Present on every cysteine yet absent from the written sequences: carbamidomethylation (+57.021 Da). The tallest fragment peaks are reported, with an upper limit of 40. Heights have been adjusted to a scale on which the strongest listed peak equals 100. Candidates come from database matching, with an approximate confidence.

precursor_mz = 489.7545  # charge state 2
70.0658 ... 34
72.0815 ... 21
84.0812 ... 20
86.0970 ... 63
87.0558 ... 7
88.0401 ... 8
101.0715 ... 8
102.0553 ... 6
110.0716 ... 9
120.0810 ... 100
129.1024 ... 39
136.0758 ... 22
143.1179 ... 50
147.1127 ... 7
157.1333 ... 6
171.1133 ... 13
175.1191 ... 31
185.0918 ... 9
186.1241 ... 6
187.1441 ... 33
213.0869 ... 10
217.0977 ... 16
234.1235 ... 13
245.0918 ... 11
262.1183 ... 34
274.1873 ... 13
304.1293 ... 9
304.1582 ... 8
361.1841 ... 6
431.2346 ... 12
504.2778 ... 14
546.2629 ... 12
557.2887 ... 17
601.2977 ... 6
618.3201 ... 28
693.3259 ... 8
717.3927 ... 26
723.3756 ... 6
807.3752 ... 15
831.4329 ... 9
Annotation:
175.1191 y1
274.1873 y2
504.2778 y4
618.3201 y5
717.3927 y6
831.4329 y7
262.1183 b2
361.1841 b3
601.2977 y5-17
245.0918 b2-17
234.1235 a2
72.0815 imm(V)
87.0558 imm(N)
102.0553 imm(E)
120.0810 imm(F)
Interpretation: FNVNTEVR (99%)
Modifications: none
Elemental formula: C42H67N13O14
Calculated monoisotopic mass: 977.4930 Da
Error: +1.4 ppm
Observed mass: 977.494 Da
Stretches of unproven order: T5-E6

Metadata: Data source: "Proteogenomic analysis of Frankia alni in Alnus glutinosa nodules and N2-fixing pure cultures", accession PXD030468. Recorded for this sample: organism: Frankia alni; strain: ACN14a. Proteolytic enzyme: trypsin. The instrument used was Q Exactive HF.